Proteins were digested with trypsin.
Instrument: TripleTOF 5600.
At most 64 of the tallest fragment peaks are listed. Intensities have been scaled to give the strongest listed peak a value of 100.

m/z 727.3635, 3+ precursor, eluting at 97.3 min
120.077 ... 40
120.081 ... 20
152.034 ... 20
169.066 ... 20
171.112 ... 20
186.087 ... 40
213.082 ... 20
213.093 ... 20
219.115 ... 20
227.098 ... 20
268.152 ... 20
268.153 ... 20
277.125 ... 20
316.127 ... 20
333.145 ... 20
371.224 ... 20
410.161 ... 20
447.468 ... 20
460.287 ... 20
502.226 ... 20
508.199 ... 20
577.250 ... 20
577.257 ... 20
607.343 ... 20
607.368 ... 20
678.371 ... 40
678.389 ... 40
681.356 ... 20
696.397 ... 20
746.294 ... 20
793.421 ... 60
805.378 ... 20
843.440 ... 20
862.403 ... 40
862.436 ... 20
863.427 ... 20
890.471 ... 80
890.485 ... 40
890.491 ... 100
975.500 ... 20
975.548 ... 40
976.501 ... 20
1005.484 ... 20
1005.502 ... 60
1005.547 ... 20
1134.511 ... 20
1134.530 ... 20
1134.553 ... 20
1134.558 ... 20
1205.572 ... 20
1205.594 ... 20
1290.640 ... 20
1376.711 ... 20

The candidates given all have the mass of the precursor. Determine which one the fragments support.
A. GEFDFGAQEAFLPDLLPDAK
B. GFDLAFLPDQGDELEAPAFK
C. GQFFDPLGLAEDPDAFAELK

Option C. Matched fragment ions of the b and y series: 0 for A, 0 for B and 11 for C.

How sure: 0.99
Annotated peaks:
890.471: y8
793.421: y7
186.087: b2
678.389: y6
862.403: b8
120.081: Imm-F
316.127: b3-NH3
371.224: y3-H2O
502.226: int. PDAFA
577.250: b5-H2O
607.343: y5
805.378: b7
975.500: b9
976.501: b9 iso1
1005.484: y9
1134.530: y10
1205.572: y11